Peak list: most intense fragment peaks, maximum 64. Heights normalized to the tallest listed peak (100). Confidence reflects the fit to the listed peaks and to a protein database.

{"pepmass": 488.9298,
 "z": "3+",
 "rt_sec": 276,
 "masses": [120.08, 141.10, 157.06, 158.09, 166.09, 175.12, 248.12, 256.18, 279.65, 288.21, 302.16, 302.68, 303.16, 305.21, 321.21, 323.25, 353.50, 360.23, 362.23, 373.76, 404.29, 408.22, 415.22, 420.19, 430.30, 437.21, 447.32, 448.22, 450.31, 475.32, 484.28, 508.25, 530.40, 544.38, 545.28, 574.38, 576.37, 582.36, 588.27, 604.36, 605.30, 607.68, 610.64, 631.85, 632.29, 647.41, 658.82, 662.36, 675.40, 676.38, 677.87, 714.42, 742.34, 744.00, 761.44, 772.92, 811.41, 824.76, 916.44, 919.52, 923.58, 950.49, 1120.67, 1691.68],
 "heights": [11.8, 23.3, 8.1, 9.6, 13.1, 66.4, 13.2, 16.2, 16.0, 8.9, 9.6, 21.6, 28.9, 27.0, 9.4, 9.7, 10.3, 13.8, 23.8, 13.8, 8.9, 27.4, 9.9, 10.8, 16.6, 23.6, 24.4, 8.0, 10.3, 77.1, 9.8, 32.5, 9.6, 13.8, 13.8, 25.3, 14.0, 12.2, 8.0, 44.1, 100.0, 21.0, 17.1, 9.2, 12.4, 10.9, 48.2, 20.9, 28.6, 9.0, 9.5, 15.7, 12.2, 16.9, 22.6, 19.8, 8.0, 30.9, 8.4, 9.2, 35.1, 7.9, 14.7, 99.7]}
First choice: (+304.21)-GLEANAPAFDR
Match confidence: very high, 99%
Modifications: a TMTpro tag on the N-terminus | Elemental formula: C58[13C]7H102N16[15N]2O20 | Taxon: Homo sapiens
Assigned peaks: 120.08 immonium F, 158.09 y1-NH3, 175.12 y1, 303.16 y5^2+, 305.21 intact tag, 362.23 b1, 420.19 y3-NH3, 437.21 y3, 447.32 a2, 475.32 b2, 508.25 y4, 576.37 a3, 588.27 y5-NH3, 604.36 b3, 605.30 y5, 675.40 b4

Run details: The origin of the sample is Homo sapiens. Sample conditions: run type: fraction series; material: spinal cord tissue; extract: high-pH reversed-phase peptide fraction; fraction: 60. The sample was digested using trypsin. The instrument was Orbitrap Astral, and the fragmentation method was HCD.